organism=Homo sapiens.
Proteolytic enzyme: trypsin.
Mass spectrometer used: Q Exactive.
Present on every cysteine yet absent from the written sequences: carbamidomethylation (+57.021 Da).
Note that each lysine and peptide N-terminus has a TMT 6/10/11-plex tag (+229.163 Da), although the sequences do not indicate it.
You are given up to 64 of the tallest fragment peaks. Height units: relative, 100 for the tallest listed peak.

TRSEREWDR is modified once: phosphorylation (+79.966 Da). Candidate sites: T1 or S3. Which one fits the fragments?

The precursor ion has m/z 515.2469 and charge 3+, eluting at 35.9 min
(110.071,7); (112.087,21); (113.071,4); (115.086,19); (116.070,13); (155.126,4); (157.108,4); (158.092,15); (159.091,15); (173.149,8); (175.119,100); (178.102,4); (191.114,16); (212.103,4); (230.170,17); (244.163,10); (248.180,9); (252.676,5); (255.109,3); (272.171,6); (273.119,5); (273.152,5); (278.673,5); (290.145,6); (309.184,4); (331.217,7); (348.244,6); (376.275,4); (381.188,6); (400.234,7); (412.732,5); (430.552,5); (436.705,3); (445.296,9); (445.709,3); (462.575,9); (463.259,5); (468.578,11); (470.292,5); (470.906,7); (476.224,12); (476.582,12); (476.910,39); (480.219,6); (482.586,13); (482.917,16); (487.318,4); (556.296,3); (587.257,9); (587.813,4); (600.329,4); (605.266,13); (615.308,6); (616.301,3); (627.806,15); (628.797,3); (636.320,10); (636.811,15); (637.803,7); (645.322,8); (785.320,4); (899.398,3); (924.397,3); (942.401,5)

On the basis of b2++ at 244.163, b1 at 331.217 and b2 at 487.318, the site that fits is S3, not T1. Modified at S3: TRS[Phospho]EREWDR.

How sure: 0.99
Annotated peaks:
175.12	y1
112.09	Imm-R-NH3
230.17	tag ion
482.92	precursor-H3PO4+++ isotope
159.09	Imm-W
158.09	y1-NH3
482.59	precursor-H3PO4+++
605.27	y4
476.22	y3
636.32	b8-H3PO4++
244.16	b2++
587.26	y4-H2O
331.22	b1
480.22	y7-H3PO4++
290.15	y2
381.19	y5++
470.29	b2-NH3
273.12	y2-NH3
278.67	b3-H3PO4++
157.11	y1-H2O
487.32	b2
445.71	y6++
436.71	y6-H2O++